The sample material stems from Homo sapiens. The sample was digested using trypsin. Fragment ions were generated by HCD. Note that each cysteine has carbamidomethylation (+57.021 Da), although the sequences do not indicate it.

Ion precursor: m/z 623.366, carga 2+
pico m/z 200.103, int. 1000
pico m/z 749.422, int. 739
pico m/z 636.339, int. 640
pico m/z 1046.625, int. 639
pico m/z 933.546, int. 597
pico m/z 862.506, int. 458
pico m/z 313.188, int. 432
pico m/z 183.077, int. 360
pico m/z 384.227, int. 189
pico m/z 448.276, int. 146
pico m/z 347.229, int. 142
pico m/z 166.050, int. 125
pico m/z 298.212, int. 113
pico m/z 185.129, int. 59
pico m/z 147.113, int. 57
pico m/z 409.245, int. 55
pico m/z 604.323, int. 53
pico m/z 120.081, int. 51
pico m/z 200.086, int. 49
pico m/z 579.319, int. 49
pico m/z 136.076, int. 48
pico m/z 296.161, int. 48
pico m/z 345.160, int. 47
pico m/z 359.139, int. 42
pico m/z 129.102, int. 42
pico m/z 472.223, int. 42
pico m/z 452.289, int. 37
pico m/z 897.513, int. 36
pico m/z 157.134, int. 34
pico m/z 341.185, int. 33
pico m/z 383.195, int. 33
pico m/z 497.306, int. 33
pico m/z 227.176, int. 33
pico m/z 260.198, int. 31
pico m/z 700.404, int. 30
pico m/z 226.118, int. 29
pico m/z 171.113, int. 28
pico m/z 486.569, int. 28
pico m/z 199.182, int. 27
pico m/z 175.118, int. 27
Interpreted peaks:
147.11 y1
260.20 y2
347.23 y3
448.28 y4
579.32 y5
636.34 y6
749.42 y7
862.51 y8
933.55 y9
1046.63 y10
200.10 b2
313.19 b3
384.23 b4
497.31 b5
129.10 y1-H2O
183.08 b2-NH3
296.16 b3-NH3
157.13 int(LA-CO)
171.11 int(LG)
185.13 int(LA)
199.18 int(IL-CO)
227.18 int(IL)
298.21 int(LAI)
Sequence: AQLAILGMTSLK 0.99
Mods: none
Chemical formula: C55H100N14O16S
Explained intensity: 89%
Bond coverage: 10 of 11
Protein match: LON peptidase N-terminal domain and RING finger protein 2 (LONRF2, Q1L5Z9)
Position in protein: 712-723
Taxon: Homo sapiens
Precursor neutral mass: 1244.717 Da
Order not shown by the fragments: A1-Q2